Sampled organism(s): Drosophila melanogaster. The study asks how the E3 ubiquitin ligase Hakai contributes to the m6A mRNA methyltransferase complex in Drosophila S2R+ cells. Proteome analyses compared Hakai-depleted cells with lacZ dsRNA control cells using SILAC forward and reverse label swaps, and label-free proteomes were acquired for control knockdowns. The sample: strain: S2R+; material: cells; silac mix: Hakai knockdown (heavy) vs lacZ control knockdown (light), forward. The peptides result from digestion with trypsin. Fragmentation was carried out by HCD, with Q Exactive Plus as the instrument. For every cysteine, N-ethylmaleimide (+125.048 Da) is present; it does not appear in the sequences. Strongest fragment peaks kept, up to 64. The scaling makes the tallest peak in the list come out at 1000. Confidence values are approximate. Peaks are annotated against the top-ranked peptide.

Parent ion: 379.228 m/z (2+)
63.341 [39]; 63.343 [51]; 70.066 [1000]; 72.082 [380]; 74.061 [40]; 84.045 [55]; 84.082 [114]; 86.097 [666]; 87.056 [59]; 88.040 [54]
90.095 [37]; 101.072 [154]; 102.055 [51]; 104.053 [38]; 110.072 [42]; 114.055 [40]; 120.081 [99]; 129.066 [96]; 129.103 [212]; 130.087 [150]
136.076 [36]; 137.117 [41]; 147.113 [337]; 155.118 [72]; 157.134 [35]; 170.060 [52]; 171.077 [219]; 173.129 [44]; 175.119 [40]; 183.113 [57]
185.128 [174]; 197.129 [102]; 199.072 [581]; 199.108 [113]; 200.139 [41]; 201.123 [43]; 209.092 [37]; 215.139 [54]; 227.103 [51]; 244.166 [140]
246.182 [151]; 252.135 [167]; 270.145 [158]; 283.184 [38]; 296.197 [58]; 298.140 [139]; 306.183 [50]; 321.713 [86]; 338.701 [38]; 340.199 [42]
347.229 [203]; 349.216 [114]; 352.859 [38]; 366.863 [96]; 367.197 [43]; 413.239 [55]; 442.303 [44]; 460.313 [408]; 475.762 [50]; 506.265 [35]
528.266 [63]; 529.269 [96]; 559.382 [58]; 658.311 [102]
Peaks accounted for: y1 +K 147.113; y2 +V 246.182; y3 +T 347.229; y4 +I 460.313; y5 +V 559.382; b2 +[+26.0157]-DG 199.072; b3 +V 298.140; y1-H2O 129.103; y1-NH3 130.087; y4-H2O 442.303; a1 114.055; a2 171.077; a3 270.145; internal-TV-CO 173.129; internal-TV-H2O 183.113; internal-IT-H2O 197.129; internal-TV 201.123; internal-IT 215.139; Imm-V 72.082; Imm-T 74.061; Imm-K-NH3 84.082; Imm-L/I 86.097; Imm-D 88.040
Putative IDs: {"[+26.0157]-DGVITVK": 0.85}
Cleavages seen: 5 of 6
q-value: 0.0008
Observed mass: 756.441 Da
Order not fixed by the main ion series: D1-G2